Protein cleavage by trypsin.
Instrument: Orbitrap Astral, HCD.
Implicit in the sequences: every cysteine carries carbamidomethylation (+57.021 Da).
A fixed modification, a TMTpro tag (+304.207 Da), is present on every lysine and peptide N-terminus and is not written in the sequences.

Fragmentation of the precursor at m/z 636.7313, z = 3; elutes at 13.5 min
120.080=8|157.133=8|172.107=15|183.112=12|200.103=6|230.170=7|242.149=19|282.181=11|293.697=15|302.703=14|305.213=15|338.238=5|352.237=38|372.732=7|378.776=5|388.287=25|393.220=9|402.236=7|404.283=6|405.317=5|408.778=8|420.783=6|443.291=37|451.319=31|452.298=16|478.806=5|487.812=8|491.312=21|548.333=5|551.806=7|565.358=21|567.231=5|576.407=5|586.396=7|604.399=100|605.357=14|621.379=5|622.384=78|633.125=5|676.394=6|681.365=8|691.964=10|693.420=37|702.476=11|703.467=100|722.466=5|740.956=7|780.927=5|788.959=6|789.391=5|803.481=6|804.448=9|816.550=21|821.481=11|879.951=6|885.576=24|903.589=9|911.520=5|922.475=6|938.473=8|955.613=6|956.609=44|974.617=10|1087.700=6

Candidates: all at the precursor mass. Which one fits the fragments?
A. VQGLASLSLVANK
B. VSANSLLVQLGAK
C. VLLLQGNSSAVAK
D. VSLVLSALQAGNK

VSLVLSALQAGNK, candidate D.

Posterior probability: 0.99
Labelled peaks: 451.319: y1 +K, 565.358: y2 +N, 622.384: y3 +G, 693.420: y4 +A, 821.481: y5 +Q, 404.283: b1 +V, 491.312: b2 +S, 604.399: b3 +L, 703.467: b4 +V, 816.550: b5 +L, 903.589: b6 +S, 974.617: b7 +A, 1087.700: b8 +L, 548.333: y2-NH3, 605.357: y3-NH3, 676.394: y4-NH3, 804.448: y5-NH3, 885.576: b6-H2O, 956.609: b7-H2O, 576.407: a3, 172.107: int. QA-CO, 200.103: int. QA, 242.149: int. LQ, 305.213: intact tag